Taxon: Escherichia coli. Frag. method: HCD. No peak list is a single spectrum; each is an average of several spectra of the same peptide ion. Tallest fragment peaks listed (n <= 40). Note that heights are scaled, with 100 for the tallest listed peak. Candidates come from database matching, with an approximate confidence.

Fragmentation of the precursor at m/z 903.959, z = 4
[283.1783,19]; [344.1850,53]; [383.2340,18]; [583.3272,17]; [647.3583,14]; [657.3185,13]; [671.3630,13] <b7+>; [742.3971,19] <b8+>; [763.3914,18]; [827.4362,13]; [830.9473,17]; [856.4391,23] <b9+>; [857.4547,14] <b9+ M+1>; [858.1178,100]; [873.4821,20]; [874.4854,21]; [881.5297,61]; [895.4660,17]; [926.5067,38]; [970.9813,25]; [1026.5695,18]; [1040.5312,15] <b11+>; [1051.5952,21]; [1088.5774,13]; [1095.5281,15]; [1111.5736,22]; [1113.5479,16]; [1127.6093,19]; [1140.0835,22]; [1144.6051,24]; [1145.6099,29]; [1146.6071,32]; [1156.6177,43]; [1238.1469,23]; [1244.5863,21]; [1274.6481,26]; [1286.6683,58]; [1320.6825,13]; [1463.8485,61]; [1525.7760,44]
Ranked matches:
1. LQVAAGMANPSPPVGPALGQQGVNIMEFC(+57.02)KAFNAK, possible, 60%